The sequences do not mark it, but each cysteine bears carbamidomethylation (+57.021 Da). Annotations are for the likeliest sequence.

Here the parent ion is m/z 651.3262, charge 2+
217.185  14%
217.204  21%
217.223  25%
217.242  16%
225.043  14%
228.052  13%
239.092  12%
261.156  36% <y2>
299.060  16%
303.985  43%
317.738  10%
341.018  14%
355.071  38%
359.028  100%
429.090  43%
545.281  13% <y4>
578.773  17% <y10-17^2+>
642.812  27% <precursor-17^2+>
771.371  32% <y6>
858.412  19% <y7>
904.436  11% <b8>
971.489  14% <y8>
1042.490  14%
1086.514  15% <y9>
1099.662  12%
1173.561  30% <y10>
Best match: KSDLSPEFHNK
P(correct): 99%
Theoretical neutral mass: 1300.6412 Da; Cleavages seen: 8 of 10; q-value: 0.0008; From protein: Cytochrome c oxidase subunit 7B, mitochondrial (cox7b, B3DJA6); Position in protein: 58-68; Protein's organism: Danio rerio; Observed mass: 1300.638 Da; Peptide ends: one end was not made by the enzyme; Residues whose order the peaks leave open: P6-E7, N10-K11

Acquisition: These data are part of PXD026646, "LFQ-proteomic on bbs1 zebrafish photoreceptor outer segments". The sample was prepared from Danio rerio. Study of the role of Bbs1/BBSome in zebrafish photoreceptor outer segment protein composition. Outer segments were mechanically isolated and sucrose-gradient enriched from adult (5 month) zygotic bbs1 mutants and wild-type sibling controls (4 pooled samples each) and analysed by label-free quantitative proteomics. Conditions of this sample: material: photoreceptor outer segments (retina); genotype: bbs1 knockout; time: adult, 5 months; extract: sucrose gradient enriched outer segments. Cleaved with trypsin. Instrument used: Q Exactive HF. Fragmentation used: HCD.